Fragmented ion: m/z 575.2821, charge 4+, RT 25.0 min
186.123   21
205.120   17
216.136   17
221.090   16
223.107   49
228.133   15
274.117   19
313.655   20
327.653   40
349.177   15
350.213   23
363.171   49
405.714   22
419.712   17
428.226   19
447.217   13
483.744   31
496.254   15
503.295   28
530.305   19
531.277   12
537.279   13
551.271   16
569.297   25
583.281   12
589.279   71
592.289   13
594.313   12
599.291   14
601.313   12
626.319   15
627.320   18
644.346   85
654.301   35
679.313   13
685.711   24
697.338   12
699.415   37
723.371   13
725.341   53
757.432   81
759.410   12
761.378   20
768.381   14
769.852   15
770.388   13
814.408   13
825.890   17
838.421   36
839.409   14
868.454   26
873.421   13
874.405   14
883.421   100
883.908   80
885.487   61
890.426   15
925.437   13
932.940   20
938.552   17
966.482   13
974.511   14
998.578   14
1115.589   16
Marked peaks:
205.120  y2
228.133  b2
589.279  b15 3+
761.378  b13 2+
825.890  b14 2+
873.421  b7
874.405  b15-H2O 2+
883.421  b15 2+
932.940  b16 2+
Possible sequences:
1. VQKDRMDKNASTFEDVTQVS (fairly high)
Formula: C95H156N28O36S
Theoretical neutral mass: 2297.0958 Da
Mass error: +1.5 ppm
Matched intensity: 18%
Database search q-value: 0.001
Species: Homo sapiens

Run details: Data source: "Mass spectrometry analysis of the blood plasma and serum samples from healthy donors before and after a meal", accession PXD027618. Species sampled: Homo sapiens. Conditions of this sample: material: blood serum; clinical group: healthy; extract: endogenous peptides (below 10 kDa ultrafiltrate, C18 desalted). Data were acquired on peptides that had not been treated with a protease. Measurements were performed with Q Exactive HF as the instrument.